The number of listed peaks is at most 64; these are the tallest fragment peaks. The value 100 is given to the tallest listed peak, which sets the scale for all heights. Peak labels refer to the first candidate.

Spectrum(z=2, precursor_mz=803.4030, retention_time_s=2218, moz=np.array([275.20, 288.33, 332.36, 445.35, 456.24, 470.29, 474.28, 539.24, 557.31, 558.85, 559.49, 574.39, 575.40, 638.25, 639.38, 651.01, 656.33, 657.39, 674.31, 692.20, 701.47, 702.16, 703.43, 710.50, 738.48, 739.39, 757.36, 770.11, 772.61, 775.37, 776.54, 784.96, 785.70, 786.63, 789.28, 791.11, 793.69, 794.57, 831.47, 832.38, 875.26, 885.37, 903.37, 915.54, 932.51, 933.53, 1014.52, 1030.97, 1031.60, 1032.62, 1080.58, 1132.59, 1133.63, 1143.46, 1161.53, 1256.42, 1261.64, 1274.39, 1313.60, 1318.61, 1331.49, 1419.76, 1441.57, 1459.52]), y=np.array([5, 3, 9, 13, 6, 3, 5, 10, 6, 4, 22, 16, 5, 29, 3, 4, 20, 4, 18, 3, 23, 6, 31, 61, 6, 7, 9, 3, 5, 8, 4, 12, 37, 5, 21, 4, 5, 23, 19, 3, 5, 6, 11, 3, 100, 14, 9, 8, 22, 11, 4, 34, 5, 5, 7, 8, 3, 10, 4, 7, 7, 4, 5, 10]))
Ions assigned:
* 275.20 = y3 +GAK
* 332.36 = y4 +G
* 445.35 = y5 +L
* 574.39 = y6 +E
* 703.43 = y7 +E
* 831.47 = y8 +Q
* 932.51 = y9 +T
* 1031.60 = y10 +V
* 1132.59 = y11 +T
* 1261.64 = y12 +E
* 1318.61 = y13 +G
* 1419.76 = y14 +T
* 710.50 = y14++
* 288.33 = b3 +SVT
* 474.28 = b5 +GE
* 674.31 = b7 +TV
* 775.37 = b8 +T
* 903.37 = b9 +Q
* 1161.53 = b11 +EE
* 915.54 = y9-NH3
* 701.47 = y14-H2O++
* 456.24 = b5-H2O
* 656.33 = b7-H2O
* 757.36 = b8-H2O
* 1313.60 = b13-H2O
* 1014.52 = b10-H2O or y10-NH3
* 794.57 = precursor-H2O++
* 776.54 = b8 13C
* 832.38 = y8 13C
* 933.53 = y9 13C
Candidate sequences:
1. SVTGETVTQEELGGAK (confidence 99%)
PTMs: none
Mass error: +1.3 ppm
Share of listed intensity explained: 63%
Bond coverage: 12 of 15

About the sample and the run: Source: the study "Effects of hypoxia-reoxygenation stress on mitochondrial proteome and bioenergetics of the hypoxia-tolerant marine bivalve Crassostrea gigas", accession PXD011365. Sample origin: Magallana gigas. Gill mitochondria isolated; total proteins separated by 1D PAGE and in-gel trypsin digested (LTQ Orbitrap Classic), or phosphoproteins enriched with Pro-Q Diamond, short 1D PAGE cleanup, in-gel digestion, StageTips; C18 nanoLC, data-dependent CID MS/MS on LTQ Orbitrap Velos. Sample conditions: material: gill mitochondria. Cleavage enzyme: trypsin. Frag. method: CID. Fragment masses are of low resolution, good to about 0.5 m/z.